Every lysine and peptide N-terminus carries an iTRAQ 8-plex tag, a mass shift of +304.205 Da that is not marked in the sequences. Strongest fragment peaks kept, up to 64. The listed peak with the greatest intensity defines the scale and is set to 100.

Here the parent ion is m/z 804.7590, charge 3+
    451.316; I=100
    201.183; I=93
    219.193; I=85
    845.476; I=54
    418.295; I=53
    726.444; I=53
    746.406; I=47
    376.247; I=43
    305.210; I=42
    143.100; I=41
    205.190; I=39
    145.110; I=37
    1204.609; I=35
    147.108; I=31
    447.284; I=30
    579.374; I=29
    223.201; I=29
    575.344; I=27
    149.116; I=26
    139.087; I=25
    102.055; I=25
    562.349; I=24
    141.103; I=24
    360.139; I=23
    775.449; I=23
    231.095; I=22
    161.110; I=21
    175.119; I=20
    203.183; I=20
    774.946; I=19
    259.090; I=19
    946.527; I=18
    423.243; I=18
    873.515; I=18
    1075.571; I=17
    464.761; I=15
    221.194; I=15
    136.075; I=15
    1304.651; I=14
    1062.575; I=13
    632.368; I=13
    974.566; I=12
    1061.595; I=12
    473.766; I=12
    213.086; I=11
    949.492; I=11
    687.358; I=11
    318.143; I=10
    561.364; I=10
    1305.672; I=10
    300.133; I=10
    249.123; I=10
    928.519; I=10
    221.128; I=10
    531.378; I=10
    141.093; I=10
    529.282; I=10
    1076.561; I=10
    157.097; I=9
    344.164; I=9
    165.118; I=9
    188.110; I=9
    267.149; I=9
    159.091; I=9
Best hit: AAQGNVTEEFSTFFQK (confidence 99%)
Formula: C95[13C]14H166N26[15N]2O33
Monoisotopic mass: 2411.2582 Da
Backbone bonds with an ion: 15 of 15
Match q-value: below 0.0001
Observed mass: 2411.255 Da
Fragment annotation:
* 102.055 = imm E
* 305.210 = intact tag
* 360.139 = int. TEE
* 376.247 = b1
* 447.284 = b2
* 451.316 = y1
* 561.364 = y2-H2O
* 562.349 = y2-NH3
* 575.344 = b3
* 579.374 = y2
* 632.368 = b4
* 726.444 = y3
* 746.406 = b5
* 845.476 = b6
* 873.515 = y4
* 928.519 = b7-H2O
* 946.527 = b7
* 974.566 = y5
* 1061.595 = y6
* 1075.571 = b8
* 1204.609 = b9

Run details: The sample comes from Acanthochromis polyacanthus. Experimental condition: material: whole brain; time: juvenile, 5 weeks old; extract: protein, tryptic peptides, SCX fractionated; mixed channels: control and elevated CO2 (short-term, long-term, inter-generational) for sensitive and tolerant parental phenotypes. Proteolytic enzyme: trypsin. The experiment used Q Exactive HF as its mass spectrometer.